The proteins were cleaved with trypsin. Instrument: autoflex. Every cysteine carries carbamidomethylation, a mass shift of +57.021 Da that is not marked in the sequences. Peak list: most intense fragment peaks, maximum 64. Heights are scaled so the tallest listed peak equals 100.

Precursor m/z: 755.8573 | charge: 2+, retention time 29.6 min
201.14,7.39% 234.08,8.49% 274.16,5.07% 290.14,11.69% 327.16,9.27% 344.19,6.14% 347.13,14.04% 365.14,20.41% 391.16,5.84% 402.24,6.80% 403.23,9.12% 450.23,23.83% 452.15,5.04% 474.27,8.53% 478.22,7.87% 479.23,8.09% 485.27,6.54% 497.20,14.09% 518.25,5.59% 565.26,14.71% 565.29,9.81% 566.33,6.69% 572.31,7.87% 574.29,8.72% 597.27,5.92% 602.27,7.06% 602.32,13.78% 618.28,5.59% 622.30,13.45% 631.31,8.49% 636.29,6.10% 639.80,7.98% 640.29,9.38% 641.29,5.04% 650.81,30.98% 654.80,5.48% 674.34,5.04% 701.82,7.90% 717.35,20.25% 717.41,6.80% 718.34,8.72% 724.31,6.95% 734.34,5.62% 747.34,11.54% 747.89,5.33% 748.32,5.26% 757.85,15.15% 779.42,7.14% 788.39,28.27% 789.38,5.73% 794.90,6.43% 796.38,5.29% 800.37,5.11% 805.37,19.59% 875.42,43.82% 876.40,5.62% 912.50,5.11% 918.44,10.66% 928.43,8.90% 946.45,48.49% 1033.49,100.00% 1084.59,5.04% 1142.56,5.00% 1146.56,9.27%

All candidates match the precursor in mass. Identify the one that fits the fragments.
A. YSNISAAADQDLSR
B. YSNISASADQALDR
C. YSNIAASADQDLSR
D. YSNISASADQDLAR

The answer is B. Matched b and y fragment ions: 8 for A, 14 for B, 4 for C and 12 for D.

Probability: 0.99
Peak identities:
m/z 1033.49: y_10
m/z 946.45: y_9
m/z 875.42: y_8
m/z 788.39: y_7
m/z 365.14: b_3
m/z 717.35: y_6
m/z 565.26: b_5
m/z 602.32: y_5
m/z 622.30: y_12-NH3 2+
m/z 290.14: y_2
m/z 747.34: parent-NH3 2+
m/z 565.29: y_11-NH3 2+
m/z 1146.56: y_11
m/z 403.23: y_3
m/z 928.43: y_9-H2O
m/z 474.27: y_4
m/z 636.29: b_6
m/z 618.28: b_6-H2O
m/z 674.34: y_13 2+